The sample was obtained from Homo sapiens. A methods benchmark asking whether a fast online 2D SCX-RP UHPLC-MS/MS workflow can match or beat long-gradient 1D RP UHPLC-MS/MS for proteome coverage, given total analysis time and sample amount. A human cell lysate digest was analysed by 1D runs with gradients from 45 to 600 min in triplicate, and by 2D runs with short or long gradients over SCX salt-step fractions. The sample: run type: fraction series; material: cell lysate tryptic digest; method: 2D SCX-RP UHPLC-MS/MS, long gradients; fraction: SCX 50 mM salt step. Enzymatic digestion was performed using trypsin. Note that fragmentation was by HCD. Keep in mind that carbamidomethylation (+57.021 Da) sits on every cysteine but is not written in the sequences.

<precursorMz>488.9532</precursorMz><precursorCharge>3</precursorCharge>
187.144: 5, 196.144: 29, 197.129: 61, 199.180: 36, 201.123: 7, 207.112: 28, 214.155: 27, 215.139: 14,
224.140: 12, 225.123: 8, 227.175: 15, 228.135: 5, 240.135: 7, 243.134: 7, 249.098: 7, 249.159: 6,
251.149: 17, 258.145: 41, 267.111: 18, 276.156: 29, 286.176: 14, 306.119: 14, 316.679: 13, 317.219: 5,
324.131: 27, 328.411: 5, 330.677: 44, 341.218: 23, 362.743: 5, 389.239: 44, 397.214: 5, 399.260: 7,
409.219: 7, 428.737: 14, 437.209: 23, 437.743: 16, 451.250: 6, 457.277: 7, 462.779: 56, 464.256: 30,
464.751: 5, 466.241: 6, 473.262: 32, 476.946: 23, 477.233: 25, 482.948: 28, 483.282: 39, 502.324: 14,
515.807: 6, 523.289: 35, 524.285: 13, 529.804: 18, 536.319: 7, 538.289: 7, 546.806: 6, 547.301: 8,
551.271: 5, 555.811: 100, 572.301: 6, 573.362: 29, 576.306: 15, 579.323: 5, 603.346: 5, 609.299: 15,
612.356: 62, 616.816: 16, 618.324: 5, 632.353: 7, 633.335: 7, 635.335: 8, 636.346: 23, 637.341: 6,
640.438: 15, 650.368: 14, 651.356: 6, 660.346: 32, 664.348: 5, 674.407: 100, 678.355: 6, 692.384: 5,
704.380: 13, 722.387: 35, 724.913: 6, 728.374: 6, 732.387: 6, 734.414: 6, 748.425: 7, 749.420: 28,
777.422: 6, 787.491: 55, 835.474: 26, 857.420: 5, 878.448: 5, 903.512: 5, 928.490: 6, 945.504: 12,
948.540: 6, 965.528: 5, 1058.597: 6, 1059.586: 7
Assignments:
y2	276.156
y3	389.239
y4	502.324
y5	573.362
y6	674.407
y7	787.491
y8^2	462.779
y10^2	555.811
y11^2	612.356
b6	678.355
y2-H2O	258.145
y10-H2O^2	546.806
y10-NH3^2	547.301
y11-H2O^2	603.346
b2-H2O	224.140
b2-NH3	225.123
b5-H2O	523.289
b6-H2O	660.346
b6-H2O^2	330.677
b8-H2O^2	437.743
b9-H2O^2	473.262
b10-H2O	1058.597
b10-NH3	1059.586
b10-H2O^2	529.804
b12-NH3^2	651.356
a2	214.155
precursor-H2O^3	482.948
internal LT-CO	187.144
internal LT-H2O	197.129
internal LL-CO	199.180
internal LT	215.139
internal LL	227.175
internal LQ(deam)	243.134
internal HL	251.149
internal LTA	286.176
internal GEH-H2O	306.119
internal GEH	324.131
internal LTAI	399.260
precursor-H2O^3 13C	483.282
Peptide: QLLGEHLTAILQ(deam)K
Probability correct: 0.99
Runners-up: -
Mods: deamidation on Q12; Elemental formula: C66H113N17O20; Error: +2.0 ppm; Intensity explained: 61%; Neutral mass: 1463.838 Da; Stretches of unproven order: Q1-L2, G4-E5, Q12-K13